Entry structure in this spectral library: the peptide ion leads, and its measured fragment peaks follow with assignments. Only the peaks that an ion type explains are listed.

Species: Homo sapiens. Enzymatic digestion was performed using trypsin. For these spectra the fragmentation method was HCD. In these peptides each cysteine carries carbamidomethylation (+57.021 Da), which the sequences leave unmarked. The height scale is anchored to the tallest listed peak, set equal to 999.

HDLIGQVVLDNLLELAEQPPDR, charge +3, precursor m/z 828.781
110.07 25 immonium H
175.12 127 y1
185.13 25 internal LA
186.09 20 internal GQ
201.09 35 internal AE
215.14 29 internal LE-CO
230.08 28 internal DN
243.14 93 internal LE
253.09 49 b2
314.17 31 internal ELA
329.15 25 internal AEQ
343.16 111 internal LDN
348.17 20 b3-H2O
356.22 39 internal LLE
366.18 51 b3
382.21 48 b7 2+
387.20 49 y3
431.75 102 b8 2+
442.23 46 internal VLDN
456.25 35 internal LDNL
466.24 66 y4-H2O
467.23 67 y4-NH3
479.26 102 b4
484.25 999 y4
488.29 59 b9 2+
545.80 26 b10 2+
594.30 25 y5-H2O
595.29 32 y5-NH3
602.82 109 b11 2+
612.31 229 y5
650.35 20 b12-H2O 2+
650.86 22 b12-NH3 2+
659.37 488 b12 2+
664.34 136 b6
715.91 48 b13 2+
723.34 30 y6-H2O
735.42 28 a7
741.36 333 y6
763.41 266 b7
771.92 31 b14-NH3 2+
780.43 76 b14 2+
812.39 437 y7
862.48 289 b8
925.48 263 y8
975.57 110 b9
1036.51 38 y9-H2O
1054.52 311 y9
1090.60 83 b10
1167.61 188 y10
1204.64 180 b11
1300.70 20 b12-NH3
1317.72 142 b12
1430.81 39 b13
1431.81 40 b13 isotope
1559.85 56 b14
Confidence: almost certain, 99%